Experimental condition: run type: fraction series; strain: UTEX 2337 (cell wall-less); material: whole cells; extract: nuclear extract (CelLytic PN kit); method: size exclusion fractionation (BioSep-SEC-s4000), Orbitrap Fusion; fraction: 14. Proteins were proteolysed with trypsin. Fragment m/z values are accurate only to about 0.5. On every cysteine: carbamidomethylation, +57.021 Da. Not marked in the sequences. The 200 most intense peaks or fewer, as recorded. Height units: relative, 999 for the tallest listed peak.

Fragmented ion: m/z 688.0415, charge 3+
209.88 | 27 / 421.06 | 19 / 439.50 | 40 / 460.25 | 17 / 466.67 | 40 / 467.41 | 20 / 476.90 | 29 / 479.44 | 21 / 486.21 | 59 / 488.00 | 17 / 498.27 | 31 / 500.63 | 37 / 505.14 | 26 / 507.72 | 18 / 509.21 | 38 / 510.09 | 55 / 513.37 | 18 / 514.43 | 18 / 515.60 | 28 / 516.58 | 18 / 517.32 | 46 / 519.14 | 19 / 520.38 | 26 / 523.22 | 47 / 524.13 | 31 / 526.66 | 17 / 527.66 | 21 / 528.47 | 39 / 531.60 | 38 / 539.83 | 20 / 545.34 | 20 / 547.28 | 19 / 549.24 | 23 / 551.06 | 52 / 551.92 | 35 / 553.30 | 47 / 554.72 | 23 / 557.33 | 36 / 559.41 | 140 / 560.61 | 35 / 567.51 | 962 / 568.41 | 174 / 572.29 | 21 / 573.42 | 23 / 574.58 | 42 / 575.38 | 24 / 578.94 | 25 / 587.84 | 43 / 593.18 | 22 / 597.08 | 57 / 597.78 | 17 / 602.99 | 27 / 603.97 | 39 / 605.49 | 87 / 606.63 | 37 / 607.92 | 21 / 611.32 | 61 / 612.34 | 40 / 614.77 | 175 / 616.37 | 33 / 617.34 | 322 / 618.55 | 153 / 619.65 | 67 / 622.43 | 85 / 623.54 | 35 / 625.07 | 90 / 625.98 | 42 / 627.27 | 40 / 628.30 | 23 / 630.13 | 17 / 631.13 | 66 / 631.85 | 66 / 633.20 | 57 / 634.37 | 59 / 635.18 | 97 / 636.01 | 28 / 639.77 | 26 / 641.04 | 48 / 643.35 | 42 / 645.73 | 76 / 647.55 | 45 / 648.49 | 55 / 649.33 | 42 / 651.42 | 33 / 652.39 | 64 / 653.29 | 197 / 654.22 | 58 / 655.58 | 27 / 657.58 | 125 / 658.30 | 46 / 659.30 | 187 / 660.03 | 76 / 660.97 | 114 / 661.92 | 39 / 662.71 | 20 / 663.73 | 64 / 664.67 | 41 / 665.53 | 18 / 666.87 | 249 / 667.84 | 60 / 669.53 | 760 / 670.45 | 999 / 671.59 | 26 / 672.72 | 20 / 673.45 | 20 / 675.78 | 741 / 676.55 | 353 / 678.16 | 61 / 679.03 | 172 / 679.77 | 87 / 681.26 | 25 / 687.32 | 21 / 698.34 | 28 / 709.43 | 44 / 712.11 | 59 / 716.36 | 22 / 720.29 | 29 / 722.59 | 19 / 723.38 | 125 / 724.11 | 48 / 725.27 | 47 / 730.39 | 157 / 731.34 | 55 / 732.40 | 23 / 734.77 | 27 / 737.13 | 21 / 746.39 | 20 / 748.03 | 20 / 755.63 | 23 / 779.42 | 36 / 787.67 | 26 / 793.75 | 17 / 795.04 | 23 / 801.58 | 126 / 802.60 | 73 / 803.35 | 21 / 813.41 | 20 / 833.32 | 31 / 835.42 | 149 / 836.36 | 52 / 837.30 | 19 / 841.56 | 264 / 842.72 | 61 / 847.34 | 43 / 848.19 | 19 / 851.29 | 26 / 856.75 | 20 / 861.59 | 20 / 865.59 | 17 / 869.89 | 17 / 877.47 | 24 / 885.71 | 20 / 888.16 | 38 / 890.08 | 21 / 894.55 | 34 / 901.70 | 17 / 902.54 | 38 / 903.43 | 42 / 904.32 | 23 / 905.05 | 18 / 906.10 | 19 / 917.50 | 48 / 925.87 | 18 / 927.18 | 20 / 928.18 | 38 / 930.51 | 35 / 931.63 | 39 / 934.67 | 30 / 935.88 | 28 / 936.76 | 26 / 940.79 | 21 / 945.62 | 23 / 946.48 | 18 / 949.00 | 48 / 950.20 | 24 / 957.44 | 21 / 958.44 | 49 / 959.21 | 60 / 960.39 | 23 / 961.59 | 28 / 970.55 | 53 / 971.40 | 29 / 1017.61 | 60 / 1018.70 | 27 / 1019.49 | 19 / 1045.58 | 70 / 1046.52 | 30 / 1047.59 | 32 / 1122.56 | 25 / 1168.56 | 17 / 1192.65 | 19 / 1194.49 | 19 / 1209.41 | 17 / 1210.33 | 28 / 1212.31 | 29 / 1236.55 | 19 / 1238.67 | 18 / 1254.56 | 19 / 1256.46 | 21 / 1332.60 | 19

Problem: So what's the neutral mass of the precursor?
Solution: Applying (m/z − 1.00728) × 3 yields 2061.103 Da.

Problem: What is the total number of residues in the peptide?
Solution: The peptide has 18 residues.

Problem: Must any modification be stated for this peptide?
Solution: Modifications to report: none.

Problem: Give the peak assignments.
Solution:
520.38  y4
617.34  y5 +P
730.39  y6 +I
801.58  y7 +A
1017.61  y9 +SE
670.45  y12++ +LPL
659.30  y17+++
835.42  b7
1045.58  b9 +PL
666.87  b12++ +SEA
723.38  b13++ +I
605.49  y11-H2O++
622.43  b11-H2O++
614.77  y11++ or y16-H2O+++
731.34  y6 13C
802.60  y7 13C
836.36  b7 13C
1018.70  y9 13C
1046.52  b9 13C

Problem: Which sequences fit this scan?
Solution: SDFKEDLPLSEAIPFIIK (prob. 99%)

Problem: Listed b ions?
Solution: b7, b9, b12 and b13.

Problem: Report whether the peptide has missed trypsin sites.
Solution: Yes, 1; the enzyme did not cut after K4.

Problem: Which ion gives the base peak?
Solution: The ion observed at m/z 670.45 is y12++. It represents the last 12 residues (LPLSEAIPFIIK), charge 2+.